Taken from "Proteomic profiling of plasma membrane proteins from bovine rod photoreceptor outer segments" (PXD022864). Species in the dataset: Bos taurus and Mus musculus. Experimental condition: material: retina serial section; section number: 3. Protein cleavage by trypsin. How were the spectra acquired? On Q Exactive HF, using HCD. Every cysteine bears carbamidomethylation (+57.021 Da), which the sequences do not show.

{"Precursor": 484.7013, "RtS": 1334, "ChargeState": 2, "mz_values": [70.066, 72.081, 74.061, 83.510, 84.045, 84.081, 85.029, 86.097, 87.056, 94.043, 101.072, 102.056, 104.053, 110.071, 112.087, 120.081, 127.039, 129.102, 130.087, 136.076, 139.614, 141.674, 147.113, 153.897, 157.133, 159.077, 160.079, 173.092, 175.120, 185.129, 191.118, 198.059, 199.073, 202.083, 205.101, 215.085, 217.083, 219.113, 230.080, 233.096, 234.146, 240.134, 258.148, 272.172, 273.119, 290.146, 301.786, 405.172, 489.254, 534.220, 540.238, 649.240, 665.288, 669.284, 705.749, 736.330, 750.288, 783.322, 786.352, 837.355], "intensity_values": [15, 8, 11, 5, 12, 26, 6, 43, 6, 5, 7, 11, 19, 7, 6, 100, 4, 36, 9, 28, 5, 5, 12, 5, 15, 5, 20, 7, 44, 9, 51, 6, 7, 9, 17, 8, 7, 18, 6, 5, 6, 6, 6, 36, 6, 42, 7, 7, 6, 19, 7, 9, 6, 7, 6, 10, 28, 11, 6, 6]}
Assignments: y1 +R = 175.120, y2 +D = 290.146, y3 +D = 405.172, y4 +E = 534.220, y5 +D = 649.240, y6 +T = 750.288, b2 +FA = 219.113, y2-NH3 = 273.119, a2 = 191.118, T immonium = 74.061, E-H2O immonium = 84.045, E immonium = 102.056, R-NH3 immonium = 112.087, F immonium = 120.081
First choice: FATDEDDR
Reliability: very strong
Mods: none; Chemical formula: C39H57N11O18; Monoisotopic mass: 967.3883 Da; Precursor error: -0.3 ppm; Bonds covered: 6 of 7; Organism: Bos taurus; Neutral mass: 967.388 Da; Peptide ends: one end was not made by the enzyme; Order not fixed by the main ion series: F1-A2